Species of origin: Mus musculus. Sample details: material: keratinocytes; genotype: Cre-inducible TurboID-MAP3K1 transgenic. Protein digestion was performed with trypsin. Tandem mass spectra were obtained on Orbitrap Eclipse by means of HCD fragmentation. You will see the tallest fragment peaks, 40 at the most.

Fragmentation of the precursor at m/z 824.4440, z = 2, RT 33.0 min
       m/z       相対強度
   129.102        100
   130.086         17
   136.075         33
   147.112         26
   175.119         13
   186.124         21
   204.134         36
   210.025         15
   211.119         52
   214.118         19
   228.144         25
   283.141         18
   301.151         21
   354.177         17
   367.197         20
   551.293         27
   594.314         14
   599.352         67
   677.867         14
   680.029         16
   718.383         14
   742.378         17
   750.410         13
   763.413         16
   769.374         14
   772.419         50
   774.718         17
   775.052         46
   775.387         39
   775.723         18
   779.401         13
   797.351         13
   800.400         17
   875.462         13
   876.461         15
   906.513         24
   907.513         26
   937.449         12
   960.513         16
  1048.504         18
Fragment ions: a1 = 129.102, y1-NH3 = 130.086, y1 = 147.112, a2 = 186.124, b2 = 214.118, b3-H2O = 283.141, b3 = 301.151, internal PAGGA = 354.177, y7 = 599.352, b7 = 742.378, y10 = 906.513, y10 13C = 907.513
First choice: (cam)-VGSLDNVGHLPAGGAVK - very low